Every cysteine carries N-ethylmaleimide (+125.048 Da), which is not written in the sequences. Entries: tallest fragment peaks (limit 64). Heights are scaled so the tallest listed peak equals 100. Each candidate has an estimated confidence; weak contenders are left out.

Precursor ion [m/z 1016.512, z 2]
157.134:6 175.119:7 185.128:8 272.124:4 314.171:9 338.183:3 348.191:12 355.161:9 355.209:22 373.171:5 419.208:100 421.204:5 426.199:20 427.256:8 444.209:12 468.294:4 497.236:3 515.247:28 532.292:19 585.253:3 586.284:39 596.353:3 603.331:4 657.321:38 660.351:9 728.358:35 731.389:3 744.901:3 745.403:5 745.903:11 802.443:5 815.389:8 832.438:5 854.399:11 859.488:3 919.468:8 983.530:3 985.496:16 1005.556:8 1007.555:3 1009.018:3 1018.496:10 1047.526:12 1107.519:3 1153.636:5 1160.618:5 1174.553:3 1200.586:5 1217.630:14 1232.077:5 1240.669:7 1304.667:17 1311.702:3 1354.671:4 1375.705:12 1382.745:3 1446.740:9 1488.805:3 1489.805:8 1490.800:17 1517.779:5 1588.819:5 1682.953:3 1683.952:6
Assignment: (+42.01)-SAATAAAAASGIQSTAGAIPM(+15.99)R (99%)
PTMs: acetylation on the N-terminus and oxidation on M21; Monoisotopic mass: 2031.0055 Da; Share of listed intensity explained: 79%; Source protein: Microfibrillar-associated protein 1 (Mfap1, Q9W062)
Matched peaks:
157.134 6 internal AI-CO
175.119 7 y1
185.128 8 internal AI
272.124 4 b3
314.171 9 none
338.183 3 none
348.191 12 none
355.161 9 b4-H2O
355.209 22 y3-CH4SO
373.171 5 b4
419.208 100 y3
421.204 5 none
426.199 20 b5-H2O
427.256 8 none
444.209 12 b5
468.294 4 y4-CH4SO
497.236 3 b6-H2O
515.247 28 b6
532.292 19 y4
585.253 3 none
586.284 39 b7
596.353 3 y6-CH4SO
603.331 4 y5
657.321 38 b8
660.351 9 y6
728.358 35 b9
731.389 3 y7
744.901 3 none
745.403 5 none
745.903 11 none
802.443 5 none
815.389 8 b10
832.438 5 y8
854.399 11 b11-H2O
859.488 3 none
919.468 8 y9
983.530 3 y10-CH4SO
985.496 16 b12
1005.556 8 none
1007.555 3 none
1009.018 3 none
1018.496 10 none
1047.526 12 y10
1107.519 3 none
1153.636 5 y12-CH4SO
1160.618 5 y11
1174.553 3 none
1200.586 5 b14
1217.630 14 y12
1232.077 5 none
1240.669 7 y13-CH4SO
1304.667 17 y13
1311.702 3 y14-CH4SO
1354.671 4 b16-H2O
1375.705 12 y14
1382.745 3 y15-CH4SO
1446.740 9 y15
1488.805 3 none
1489.805 8 none
1490.800 17 none
1517.779 5 y16
1588.819 5 y17
1682.953 3 none
1683.952 6 none

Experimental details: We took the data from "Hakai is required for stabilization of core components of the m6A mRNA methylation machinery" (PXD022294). The biological material was derived from Drosophila melanogaster. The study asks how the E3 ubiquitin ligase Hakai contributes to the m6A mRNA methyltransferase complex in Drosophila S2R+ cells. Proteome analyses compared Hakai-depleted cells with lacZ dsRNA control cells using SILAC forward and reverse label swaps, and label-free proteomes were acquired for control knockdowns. The digestion used trypsin. Instrument: Q Exactive Plus; fragmentation: HCD.